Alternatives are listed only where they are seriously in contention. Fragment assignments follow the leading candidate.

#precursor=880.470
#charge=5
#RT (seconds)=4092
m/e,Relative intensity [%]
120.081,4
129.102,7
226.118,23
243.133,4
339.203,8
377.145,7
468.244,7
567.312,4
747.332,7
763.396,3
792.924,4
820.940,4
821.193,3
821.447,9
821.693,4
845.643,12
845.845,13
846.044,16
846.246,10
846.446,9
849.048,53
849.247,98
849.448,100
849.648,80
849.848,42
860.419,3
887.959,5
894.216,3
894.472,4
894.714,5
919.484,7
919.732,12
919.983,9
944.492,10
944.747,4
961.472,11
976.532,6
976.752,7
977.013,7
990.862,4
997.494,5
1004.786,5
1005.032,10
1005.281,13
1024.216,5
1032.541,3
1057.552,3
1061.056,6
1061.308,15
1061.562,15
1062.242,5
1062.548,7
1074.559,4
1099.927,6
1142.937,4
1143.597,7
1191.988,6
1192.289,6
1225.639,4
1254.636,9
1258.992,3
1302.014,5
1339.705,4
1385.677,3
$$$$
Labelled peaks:
immonium F 120.08
a2 129.10
y6 747.33
y38^5 849.05
y38^5 13C 849.25
y38^5 13C2 849.45
y38^5 13C3 849.65
y7 860.42
b25^3 894.47
y8 961.47
y27^3 990.86
y29^3 1062.24
y9 1074.56
y30^3 1099.93
y31^3 1142.94
y33^3 1225.64
Shortlist:
1) GVPQIEVTFEIDVNGILRVTAEDKGTGNKNKITITNDQNR with an M+1 precursor - weak, 60%
2) GVPQIEVTFEIDVNGILRVTAEDKGTGN[+0.9840]KNKITITNDQNR - very weak, 10%
3) GVPQIEVTFEIDVNGILRVTAEDKGTGNKN[+0.9840]KITITNDQNR - very weak, 10%
4) GVPQIEVTFEIDVN[+0.9840]GILRVTAEDKGTGNKNKITITNDQNR - very weak, 5%
From protein: Endoplasmic reticulum chaperone BiP (HSPA5, P11021)
Location: 493-532
Protein's organism: Homo sapiens
Neutral mass: 4397.314 Da (M+1 peak)

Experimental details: The analysed material came from Homo sapiens. Cleaved with trypsin. Tandem mass spectra were obtained by HCD.